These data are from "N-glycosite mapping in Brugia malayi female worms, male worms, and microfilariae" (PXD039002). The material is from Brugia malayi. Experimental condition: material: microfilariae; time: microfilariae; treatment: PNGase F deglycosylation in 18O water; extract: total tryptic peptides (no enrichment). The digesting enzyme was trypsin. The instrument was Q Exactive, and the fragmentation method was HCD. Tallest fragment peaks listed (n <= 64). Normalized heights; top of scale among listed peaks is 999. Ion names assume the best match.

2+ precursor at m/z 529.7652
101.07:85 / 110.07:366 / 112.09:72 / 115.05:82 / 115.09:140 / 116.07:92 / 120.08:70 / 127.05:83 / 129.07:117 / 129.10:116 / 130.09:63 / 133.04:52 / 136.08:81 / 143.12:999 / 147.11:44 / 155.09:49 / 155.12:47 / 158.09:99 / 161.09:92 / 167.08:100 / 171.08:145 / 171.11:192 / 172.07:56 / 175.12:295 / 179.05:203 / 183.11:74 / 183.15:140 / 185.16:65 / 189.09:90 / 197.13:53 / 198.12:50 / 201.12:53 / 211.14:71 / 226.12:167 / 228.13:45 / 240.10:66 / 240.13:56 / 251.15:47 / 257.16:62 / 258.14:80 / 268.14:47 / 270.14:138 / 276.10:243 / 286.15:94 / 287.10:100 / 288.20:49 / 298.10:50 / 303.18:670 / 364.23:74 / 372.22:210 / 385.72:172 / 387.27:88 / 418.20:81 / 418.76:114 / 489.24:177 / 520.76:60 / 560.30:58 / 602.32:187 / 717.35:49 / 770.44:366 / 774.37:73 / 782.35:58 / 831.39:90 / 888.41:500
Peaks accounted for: y1 175.12; y2 303.18; y3 418.20; y4 489.24; y5 602.32; y6 717.35; y7 774.37; y8 831.39; y9 888.41; b2 171.11; b3 228.13; y1-NH3 158.09; y2-NH3 286.15; a2 143.12; p-H2O^2+ 520.76; int GG 115.05; int GGG 172.07; int GGGD 287.10; imm(Q) 101.07; imm(R-NH3) 112.09
Peptide: GIGGGDLADQR
ID confidence: 0.99
Close rivals: none in contention
Modifications: none
Error: +0.6 ppm
Intensity explained: 47%
Bond coverage: 9 of 10
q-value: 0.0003
Protein: Bm9529 (Bm9529, A0A0K0JZL4)
Residues: 145-155
Observed mass: 1057.516 Da
Order not fixed by the main ion series: G1-I2